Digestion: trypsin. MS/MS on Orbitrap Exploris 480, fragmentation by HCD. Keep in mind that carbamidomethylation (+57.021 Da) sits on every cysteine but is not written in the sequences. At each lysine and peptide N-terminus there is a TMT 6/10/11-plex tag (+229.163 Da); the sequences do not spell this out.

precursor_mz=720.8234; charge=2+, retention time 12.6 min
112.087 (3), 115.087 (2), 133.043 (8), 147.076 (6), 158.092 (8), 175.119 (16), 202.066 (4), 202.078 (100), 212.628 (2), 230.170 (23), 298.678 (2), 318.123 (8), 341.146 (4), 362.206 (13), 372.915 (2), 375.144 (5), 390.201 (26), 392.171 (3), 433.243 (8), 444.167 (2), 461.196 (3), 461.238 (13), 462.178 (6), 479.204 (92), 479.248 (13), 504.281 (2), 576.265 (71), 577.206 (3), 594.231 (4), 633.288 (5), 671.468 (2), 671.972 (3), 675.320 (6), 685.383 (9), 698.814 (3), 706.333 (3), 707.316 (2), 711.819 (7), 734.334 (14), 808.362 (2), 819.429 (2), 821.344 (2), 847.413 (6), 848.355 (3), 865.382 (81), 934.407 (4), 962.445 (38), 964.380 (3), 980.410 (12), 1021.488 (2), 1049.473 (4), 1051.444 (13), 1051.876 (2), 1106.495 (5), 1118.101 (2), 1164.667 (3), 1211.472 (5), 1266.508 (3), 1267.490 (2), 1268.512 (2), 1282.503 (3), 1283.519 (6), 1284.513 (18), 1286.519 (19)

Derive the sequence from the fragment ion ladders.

Neutral precursor mass: 1439.632 Da, from m/z 720.8234 at charge 2+.

y ladder as read from the C-terminus, with water plus a proton (19.018) as the base:
y1 175.119: +156.101 = R
y3 392.171: +217.052 = possibly C(+57.02) + G (order not shown)
y4 479.204: +87.033 = S
y5 594.231: +115.027 = D
y6 707.316: +113.085 = L/I
y7 808.362: +101.046 = T
y8 865.382: +57.020 = G
y9 980.410: +115.028 = a gap consistent with D
y10 1051.444: +71.034 = A
Remainder from the last y ion to MH+: 389.20 = C(+57.02) with the terminal +229.16

b series from the N-terminal end, starting value H+ (1.007):
b1 390.201: +389.194 = C(+57.02) with the terminal +229.16
b2 461.238: +71.037 = A
b3 576.265: +115.027 = a gap consistent with D
b4 633.288: +57.023 = G
b5 734.334: +101.046 = T
b6 847.413: +113.079 = L/I
b7 962.445: +115.032 = D
b8 1049.473: +87.028 = S
b9 1106.495: +57.022 = G
Going from the last b ion to the whole peptide (MH+ minus water): 316.13 = possibly C(+57.02) + R (order not shown)

Given the precursor mass, the b ion at 1106.495 and the y ion at 175.119 break bonds that are 160.03 apart: C(+57.02)

Together the steps give CA[115.027]GTLDSGCR, with each open stretch written as its mass. L = Leu or Ile.

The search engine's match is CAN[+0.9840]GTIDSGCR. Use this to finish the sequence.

Gap 115.027 -> N[+0.9840] (115.027)
Peptide mass: 1439.634 Da (calculated).

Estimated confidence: 99%
Assigned peaks:
| m/z | ion |
|---|---|
| 112.087 | imm R-NH3 |
| 133.043 | imm C(cam) |
| 158.092 | y1-NH3 |
| 175.119 | y1 |
| 230.170 | cleaved tag |
| 318.123 | y2-NH3 |
| 362.206 | a1 |
| 375.144 | y3-NH3 |
| 390.201 | b1 |
| 392.171 | y3 |
| 433.243 | a2 |
| 461.196 | y4-H2O |
| 461.238 | b2 |
| 462.178 | y4-NH3 |
| 479.204 | y4 |
| 576.265 | b3 |
| 577.206 | y5-NH3 |
| 594.231 | y5 |
| 633.288 | b4 |
| 707.316 | y6 |
| 711.819 | parent-H2O++ |
| 734.334 | b5 |
| 808.362 | y7 |
| 847.413 | b6 |
| 848.355 | y8-NH3 |
| 865.382 | y8 |
| 962.445 | b7 |
| 980.410 | y9 |
| 1021.488 | a8 |
| 1049.473 | b8 |
| 1051.444 | y10 |
| 1106.495 | b9 |